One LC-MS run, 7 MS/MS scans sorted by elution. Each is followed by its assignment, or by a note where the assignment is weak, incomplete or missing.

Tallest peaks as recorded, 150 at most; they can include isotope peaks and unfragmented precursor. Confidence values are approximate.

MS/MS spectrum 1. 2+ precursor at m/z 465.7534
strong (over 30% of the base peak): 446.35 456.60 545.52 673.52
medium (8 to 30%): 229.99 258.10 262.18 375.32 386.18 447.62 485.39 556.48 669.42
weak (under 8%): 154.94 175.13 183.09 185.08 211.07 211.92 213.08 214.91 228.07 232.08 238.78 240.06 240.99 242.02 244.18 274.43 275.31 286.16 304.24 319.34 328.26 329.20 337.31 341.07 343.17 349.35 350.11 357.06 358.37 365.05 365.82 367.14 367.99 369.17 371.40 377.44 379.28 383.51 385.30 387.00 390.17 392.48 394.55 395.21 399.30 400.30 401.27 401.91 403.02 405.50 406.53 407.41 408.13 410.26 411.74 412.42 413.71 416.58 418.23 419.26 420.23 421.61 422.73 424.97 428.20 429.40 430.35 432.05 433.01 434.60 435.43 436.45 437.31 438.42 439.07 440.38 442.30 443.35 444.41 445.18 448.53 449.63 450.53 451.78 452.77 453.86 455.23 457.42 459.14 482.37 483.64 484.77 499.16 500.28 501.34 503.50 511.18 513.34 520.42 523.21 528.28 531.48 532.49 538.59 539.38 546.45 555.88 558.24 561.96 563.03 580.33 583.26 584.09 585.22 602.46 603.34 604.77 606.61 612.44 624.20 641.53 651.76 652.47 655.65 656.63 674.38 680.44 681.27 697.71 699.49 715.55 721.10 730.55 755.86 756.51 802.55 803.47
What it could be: {"[Carbamidomethyl]-AEQVALSR": "65%", "AE[Carbamidomethyl]QVALSR": "20%"}
The site of the modification is ambiguous.
Source protein: Glucose-6-phosphate 1-dehydrogenase (G6PD, P11413)
Protein's organism: Homo sapiens
Fragment annotation (first sequence): 175.13: y(1), 258.10: b(2), 262.18: y(2), 337.31: y(6)(2+), 375.32: y(3), 386.18: b(3), 387.00: b(3) M+1, 446.35: y(4), 456.60: prec-18(2+), 485.39: b(4), 539.38: b(5)-17, 545.52: y(5), 546.45: y(5) M+1, 556.48: b(5), 652.47: b(6)-17, 669.42: b(6), 673.52: y(6), 674.38: y(6) M+1, 756.51: b(7), 802.55: y(7), 803.47: y(7) M+1

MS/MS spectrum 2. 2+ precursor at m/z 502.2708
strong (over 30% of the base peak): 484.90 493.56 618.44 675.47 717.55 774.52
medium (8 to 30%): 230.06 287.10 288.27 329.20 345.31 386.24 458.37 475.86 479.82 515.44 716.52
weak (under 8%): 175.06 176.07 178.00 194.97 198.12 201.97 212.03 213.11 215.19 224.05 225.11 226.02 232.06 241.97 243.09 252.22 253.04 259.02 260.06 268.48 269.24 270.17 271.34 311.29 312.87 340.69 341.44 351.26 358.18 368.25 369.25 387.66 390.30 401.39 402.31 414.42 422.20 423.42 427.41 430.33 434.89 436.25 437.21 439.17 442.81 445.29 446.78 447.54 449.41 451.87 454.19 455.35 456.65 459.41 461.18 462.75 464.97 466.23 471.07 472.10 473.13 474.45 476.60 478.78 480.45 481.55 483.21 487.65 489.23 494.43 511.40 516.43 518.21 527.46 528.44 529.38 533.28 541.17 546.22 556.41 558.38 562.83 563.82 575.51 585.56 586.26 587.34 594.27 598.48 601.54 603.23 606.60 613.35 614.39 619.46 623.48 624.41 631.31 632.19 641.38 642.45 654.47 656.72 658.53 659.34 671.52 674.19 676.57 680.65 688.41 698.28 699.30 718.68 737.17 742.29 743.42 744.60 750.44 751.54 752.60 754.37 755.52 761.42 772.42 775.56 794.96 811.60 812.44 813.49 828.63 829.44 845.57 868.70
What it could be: unassigned

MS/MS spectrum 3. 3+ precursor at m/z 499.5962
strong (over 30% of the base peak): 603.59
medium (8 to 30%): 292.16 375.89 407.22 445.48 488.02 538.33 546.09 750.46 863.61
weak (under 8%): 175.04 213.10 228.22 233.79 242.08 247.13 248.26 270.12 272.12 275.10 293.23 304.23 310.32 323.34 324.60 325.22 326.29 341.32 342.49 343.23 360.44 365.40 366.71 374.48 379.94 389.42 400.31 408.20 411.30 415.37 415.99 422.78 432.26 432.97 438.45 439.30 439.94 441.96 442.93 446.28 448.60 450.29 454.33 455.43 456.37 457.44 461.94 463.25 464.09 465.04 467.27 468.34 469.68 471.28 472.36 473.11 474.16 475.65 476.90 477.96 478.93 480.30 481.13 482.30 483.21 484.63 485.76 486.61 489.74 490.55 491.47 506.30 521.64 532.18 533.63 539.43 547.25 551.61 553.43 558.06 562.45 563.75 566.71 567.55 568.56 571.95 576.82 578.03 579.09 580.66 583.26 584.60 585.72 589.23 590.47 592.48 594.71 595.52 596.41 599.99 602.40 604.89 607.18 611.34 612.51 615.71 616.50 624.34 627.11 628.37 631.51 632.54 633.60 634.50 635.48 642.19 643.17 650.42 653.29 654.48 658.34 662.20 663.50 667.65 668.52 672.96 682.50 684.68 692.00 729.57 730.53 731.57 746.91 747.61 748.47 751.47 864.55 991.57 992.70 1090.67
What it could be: {"YKN[Deamidated]VKLPDAYER": "98%"}
Source protein: Glucose-6-phosphate 1-dehydrogenase (G6PD, P11413)
Protein's organism: Homo sapiens
Fragment annotation: 292.16: b(2), 365.40: b(6)-18(2+), 374.48: b(6)(2+), 375.89: y(6)(2+), 407.22: b(3), 408.20: b(3) M+1, 432.26: y(7)(2+), 445.48: y(11)(3+), 467.27: y(3), 468.34: y(3) M+1, 480.30: b(8)(2+), 538.33: y(4), 539.43: y(4) M+1, 546.09: y(9)(2+), 603.59: y(10)(2+), 653.29: y(5), 654.48: y(5) M+1, 667.65: y(11)(2+), 729.57: b(6)-18, 730.53: b(6)-18 M+1, 747.61: b(6), 748.47: b(6) M+1, 750.46: y(6), 751.47: y(6) M+1, 863.61: y(7), 864.55: y(7) M+1

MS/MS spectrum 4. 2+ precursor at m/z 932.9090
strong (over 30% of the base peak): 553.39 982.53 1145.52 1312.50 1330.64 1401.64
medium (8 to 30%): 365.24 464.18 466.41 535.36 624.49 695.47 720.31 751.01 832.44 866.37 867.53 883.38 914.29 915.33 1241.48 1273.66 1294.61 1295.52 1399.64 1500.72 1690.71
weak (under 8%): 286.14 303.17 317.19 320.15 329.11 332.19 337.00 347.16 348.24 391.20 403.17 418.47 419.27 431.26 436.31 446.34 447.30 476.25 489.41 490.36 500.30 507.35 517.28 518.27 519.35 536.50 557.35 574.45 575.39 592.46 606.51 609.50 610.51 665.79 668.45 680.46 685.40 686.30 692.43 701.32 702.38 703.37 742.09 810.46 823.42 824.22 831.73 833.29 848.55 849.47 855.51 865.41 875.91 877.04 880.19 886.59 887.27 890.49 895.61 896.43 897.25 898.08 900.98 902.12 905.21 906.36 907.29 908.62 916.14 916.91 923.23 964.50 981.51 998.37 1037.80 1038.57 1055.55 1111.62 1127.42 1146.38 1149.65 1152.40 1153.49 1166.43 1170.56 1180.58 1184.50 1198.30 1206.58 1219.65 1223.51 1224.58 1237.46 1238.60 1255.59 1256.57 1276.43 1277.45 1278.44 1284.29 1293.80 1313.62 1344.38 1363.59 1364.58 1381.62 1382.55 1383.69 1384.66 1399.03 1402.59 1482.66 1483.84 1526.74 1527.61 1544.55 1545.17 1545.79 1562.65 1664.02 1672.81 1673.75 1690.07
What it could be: {"NSYVAGQYDD[Carbamidomethyl]AASYQR": "75%"}
Fragment annotation: 303.17: y(2), 347.16: b(3)-18, 365.24: b(3), 464.18: b(4), 466.41: y(3), 517.28: b(5)-18, 518.27: b(5)-17, 519.35: b(5)-17 M+1, 535.36: b(5), 536.50: b(5) M+1, 553.39: y(4), 575.39: b(6)-17, 592.46: b(6), 624.49: y(5), 695.47: y(6), 701.32: y(12)(2+), 702.38: b(7)-18, 703.37: b(7)-17, 720.31: b(7), 751.01: y(13)(2+), 832.44: y(14)(2+), 849.47: y(7)-18, 865.41: b(8)-18, 866.37: b(8)-17, 867.53: y(7), 875.91: y(15)(2+), 883.38: b(8), 982.53: y(8), 998.37: b(9), 1127.42: y(9)-18, 1145.52: y(9), 1146.38: y(9) M+1, 1170.56: b(10), 1223.51: b(11)-18, 1241.48: b(11), 1255.59: y(10)-18, 1256.57: y(10)-17, 1273.66: y(10), 1294.61: b(12)-18, 1295.52: b(12)-17, 1312.50: b(12), 1330.64: y(11), 1381.62: b(13)-18, 1384.66: y(12)-17, 1399.64: b(13), 1401.64: y(12), 1402.59: y(12) M+1, 1500.72: y(13), 1544.55: b(14)-18, 1562.65: b(14), 1672.81: b(15)-18, 1690.71: b(15)

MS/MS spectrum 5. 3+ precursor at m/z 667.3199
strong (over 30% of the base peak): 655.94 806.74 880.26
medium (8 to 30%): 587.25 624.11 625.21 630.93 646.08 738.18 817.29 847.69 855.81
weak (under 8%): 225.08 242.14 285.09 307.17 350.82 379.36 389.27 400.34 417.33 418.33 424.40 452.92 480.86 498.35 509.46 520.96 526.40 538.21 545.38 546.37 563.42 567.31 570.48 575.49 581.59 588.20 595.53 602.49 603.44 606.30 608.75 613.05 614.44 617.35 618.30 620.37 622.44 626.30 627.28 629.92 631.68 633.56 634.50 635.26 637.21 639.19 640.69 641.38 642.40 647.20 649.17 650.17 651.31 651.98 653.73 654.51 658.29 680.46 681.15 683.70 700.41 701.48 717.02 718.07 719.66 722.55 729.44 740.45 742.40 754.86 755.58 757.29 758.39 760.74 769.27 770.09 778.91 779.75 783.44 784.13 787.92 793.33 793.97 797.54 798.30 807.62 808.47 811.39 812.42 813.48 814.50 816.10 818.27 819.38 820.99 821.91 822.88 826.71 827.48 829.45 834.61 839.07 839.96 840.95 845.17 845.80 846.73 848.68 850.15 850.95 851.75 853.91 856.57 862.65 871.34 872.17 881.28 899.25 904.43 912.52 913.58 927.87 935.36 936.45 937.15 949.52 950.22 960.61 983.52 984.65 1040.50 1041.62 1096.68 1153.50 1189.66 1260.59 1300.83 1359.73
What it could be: none found

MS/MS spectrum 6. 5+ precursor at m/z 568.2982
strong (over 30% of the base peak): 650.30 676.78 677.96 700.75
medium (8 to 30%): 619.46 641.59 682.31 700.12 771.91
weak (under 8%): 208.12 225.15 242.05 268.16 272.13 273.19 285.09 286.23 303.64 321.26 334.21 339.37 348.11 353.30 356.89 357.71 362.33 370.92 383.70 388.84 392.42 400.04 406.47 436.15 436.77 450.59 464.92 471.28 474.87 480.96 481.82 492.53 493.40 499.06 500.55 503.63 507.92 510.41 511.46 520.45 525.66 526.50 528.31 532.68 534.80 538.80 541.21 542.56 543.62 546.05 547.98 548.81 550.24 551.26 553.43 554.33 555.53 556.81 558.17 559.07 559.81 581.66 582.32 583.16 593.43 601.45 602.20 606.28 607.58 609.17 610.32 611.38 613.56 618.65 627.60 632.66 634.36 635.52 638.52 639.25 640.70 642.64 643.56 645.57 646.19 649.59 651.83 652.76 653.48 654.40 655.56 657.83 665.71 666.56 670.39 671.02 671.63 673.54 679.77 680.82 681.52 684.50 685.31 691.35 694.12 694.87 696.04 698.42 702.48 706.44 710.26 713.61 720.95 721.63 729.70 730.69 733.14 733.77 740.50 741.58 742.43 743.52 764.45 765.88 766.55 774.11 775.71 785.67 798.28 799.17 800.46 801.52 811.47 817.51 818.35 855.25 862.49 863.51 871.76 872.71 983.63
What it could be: {"LQFHDVAGDIFHQQC[Carbamidomethyl]KRNE[Methyl]LVIR": "55%", "LQFHDVAGDIFHQQC[Carbamidomethyl]K[Methyl]RNELVIR": "10%", "LQFHDVAGDIFHQQC[Carbamidomethyl]KR[Methyl]NELVIR": "10%"}
The site of the modification is ambiguous.
Fragment annotation (first sequence): 242.05: b(2), 619.46: y(14)(3+), 641.59: b(5), 642.64: b(5) M+1, 676.78: y(16)(3+), 682.31: b(12)-17(2+) or b(12)-18(2+), 700.12: y(17)(3+), 729.70: y(11)(2+)

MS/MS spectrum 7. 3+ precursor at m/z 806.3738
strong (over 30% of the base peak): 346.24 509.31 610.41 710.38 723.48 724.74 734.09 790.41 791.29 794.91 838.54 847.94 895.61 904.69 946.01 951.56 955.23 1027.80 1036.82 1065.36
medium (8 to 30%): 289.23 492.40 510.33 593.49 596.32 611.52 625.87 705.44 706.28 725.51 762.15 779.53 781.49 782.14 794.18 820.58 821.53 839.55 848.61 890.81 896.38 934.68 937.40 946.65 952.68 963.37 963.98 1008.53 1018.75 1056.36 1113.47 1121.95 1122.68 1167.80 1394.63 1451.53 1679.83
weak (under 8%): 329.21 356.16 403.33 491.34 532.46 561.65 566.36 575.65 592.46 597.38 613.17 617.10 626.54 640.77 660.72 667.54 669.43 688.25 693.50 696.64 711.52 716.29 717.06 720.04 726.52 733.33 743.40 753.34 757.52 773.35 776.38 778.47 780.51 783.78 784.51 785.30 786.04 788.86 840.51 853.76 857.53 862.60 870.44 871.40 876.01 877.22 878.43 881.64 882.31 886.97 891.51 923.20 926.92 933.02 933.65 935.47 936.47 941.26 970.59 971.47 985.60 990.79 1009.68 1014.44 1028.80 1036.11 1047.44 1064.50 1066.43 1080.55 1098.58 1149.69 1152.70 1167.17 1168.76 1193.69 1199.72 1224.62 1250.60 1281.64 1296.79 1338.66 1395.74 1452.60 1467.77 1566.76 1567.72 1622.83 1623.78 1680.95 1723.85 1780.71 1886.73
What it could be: {"K[Carbamidomethyl]PGM[Oxidation]FFNPEESELDLTYGNR": "35%", "[Carbamidomethyl]-KPGM[Oxidation]FFNPEESELDLTYGNR": "30%"}
The site of the modification is ambiguous.
Fragment annotation (first sequence): 289.23: y(2), 329.21: y(3)-17, 346.24: y(3), 491.34: y(4)-18, 492.40: y(4)-17, 509.31: y(4), 510.33: y(4) M+1, 610.41: y(5), 611.52: y(5) M+1, 625.87: b(10)(2+), 669.43: b(11)(2+), 705.44: y(6)-18, 706.28: y(6)-18 M+1, 723.48: y(6), 734.09: b(12)(2+), 762.15: y(13)(2+), 781.49: b(6), 790.41: b(13)(2+), 820.58: y(7)-18, 821.53: y(7)-17, 838.54: y(7), 839.55: y(7) M+1, 847.94: b(14)(2+), 878.43: b(7)-17, 895.61: b(7) or b(15)-18(2+), 904.69: b(15)(2+), 946.01: b(16)-18(2+), 951.56: y(8), 952.68: y(8) M+1, 955.23: b(16)(2+), 1036.82: b(17)(2+), 1065.36: b(18)(2+), 1080.55: y(9), 1121.95: b(19)(2+), 1167.80: y(10), 1168.76: y(10) M+1, 1250.60: b(10), 1296.79: y(11)

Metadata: Source species: Homo sapiens. Sample details: genotype: G6PD site-specific acetyl-lysine K89; extract: in-gel trypsin digest of G6PD band. The proteins underwent trypsin digestion. MS/MS on LTQ Orbitrap, fragmentation by CID. Expect fragment mass errors of up to 0.5 m/z.